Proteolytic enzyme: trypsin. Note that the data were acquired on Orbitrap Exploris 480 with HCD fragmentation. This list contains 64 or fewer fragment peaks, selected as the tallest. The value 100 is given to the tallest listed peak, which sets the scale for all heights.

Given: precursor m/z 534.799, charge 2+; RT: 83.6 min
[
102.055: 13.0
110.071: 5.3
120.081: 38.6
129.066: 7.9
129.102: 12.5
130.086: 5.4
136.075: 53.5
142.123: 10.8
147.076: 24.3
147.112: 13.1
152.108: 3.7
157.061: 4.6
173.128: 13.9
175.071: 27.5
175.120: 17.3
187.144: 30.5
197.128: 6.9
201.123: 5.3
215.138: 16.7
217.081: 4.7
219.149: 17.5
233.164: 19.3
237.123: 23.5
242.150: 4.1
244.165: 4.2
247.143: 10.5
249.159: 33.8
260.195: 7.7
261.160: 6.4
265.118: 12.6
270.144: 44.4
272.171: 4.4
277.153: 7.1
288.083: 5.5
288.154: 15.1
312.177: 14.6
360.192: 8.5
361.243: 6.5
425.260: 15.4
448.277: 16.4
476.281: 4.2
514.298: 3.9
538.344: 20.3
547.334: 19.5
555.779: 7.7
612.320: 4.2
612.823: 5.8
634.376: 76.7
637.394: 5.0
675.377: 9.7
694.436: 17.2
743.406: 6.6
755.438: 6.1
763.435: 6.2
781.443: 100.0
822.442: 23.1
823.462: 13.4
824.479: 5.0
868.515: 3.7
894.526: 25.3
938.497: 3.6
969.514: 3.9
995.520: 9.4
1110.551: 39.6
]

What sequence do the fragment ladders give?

The precursor's neutral mass is 1067.583 Da, given m/z 534.799 and charge 2+.

y-ion series, C-terminus onward, starting at 19.018 (water plus a proton):
y1 147.112: +128.094 = K
y2 260.195: +113.083 = L/I
y3 361.243: +101.048 = T
y4 448.277: +87.034 = S
y ion 634.376: +186.099 = tentatively W, or S + V, order unknown
y ion 781.443: +147.067 = F
y ion 894.526: +113.083 = L/I
MH+ exceeds the last y ion by 174.06, corresponding to possibly S + S

b series, reading in from the N-terminus, initial value a proton (1.007):
b2 175.071: +174.064 = possibly S + S
b3 288.154: +113.083 = L/I

These steps get as far as [gap 174.064]LF[gap 186.099]STLK, leaving the gaps open. L is written for L/I.

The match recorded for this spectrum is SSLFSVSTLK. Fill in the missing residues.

Gap 174.064 -> SS (174.064)
Gap 186.099 -> SV (186.100)
The peptide's calculated mass is 1067.586 Da.

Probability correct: 99%
Assignments: 147.112 (y_1); 260.195 (y_2); 361.243 (y_3); 448.277 (y_4); 634.376 (y_6); 781.443 (y_7); 894.526 (y_8); 175.071 (b_2); 288.154 (b_3); 129.102 (y_1-18); 130.086 (y_1-17); 763.435 (y_7-18); 157.061 (b_2-18); 270.144 (b_3-18); 147.076 (a_2); 173.128 (int. SL-28); 201.123 (int. SL); 233.164 (int. LF-28); 261.160 (int. LF); 120.081 (immonium F)
Apparently also in the isolation window: ITYIDGDEGVLLHR (3+, m/z 534.28): 175.120 (y_1); 215.138 (b_2); 312.177 (y_2); 425.260 (y_3); 538.344 (y_4); 694.436 (y_6); 938.497 (y_8); 995.520 (y_9); 1110.551 (y_10)